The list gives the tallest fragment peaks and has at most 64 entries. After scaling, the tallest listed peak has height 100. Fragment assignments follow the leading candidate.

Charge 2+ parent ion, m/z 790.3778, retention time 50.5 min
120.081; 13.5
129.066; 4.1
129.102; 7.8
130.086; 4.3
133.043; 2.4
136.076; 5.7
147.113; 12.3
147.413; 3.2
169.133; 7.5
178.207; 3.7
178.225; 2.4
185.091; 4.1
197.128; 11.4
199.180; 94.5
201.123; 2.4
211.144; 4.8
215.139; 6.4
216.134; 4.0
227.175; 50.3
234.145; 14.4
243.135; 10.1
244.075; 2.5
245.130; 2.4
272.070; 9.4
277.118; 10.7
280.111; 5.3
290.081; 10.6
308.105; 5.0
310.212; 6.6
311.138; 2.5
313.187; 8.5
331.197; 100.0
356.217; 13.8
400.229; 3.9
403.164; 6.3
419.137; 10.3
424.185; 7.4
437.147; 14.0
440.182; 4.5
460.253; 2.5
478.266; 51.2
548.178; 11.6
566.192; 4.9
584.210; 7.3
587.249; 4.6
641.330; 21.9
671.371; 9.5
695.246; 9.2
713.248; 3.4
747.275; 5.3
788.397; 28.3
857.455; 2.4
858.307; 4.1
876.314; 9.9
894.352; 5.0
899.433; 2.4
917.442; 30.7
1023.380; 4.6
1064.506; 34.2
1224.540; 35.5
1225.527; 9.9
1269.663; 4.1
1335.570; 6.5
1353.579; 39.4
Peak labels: 147.113 y1, 234.145 y2, 331.197 y3, 478.266 y4, 641.330 y5, 788.397 y6, 917.442 y7, 1064.506 y8, 1224.540 y9, 1353.579 y10, 227.175 b2, 356.217 b3, 129.102 y1-H2O, 130.086 y1-NH3, 216.134 y2-H2O, 313.187 y3-H2O, 460.253 y4-H2O, 899.433 y7-H2O, 1335.570 y10-H2O, 199.180 a2, 185.091 internal-PS, 215.139 internal-LE-CO, 243.135 internal-LE, 245.130 internal-FP, 272.070 internal-EC[+57.0215]-H2O, 277.118 internal-FE, 280.111 internal-C[+57.0215]F-CO, 290.081 internal-EC[+57.0215], 308.105 internal-C[+57.0215]F, 311.138 internal-FY, 403.164 internal-LEC[+57.0215], 419.137 internal-EC[+57.0215]F-H2O, 424.185 internal-FEF, 437.147 internal-EC[+57.0215]F, 440.182 internal-EFY, 566.192 internal-EC[+57.0215]FE, 584.210 internal-C[+57.0215]FEF, 587.249 internal-FEFY, 120.081 immonium F, 133.043 immonium C(cam), 136.076 immonium Y, 1225.527 y9 iso1
Peptide candidates:
#1 LLEC[+57.0215]FEFYFPSK [high, 99%]
Modified residues: carbamidomethylation on C4 | Chemical formula: C77H106N14O20S | Matched intensity: 86% | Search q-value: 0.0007 | Peptide ends: one end was not made by the enzyme

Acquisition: Fragment spectra were generated by HCD and measured on Orbitrap Fusion ETD. No biological sample was used; the peptides were synthesised.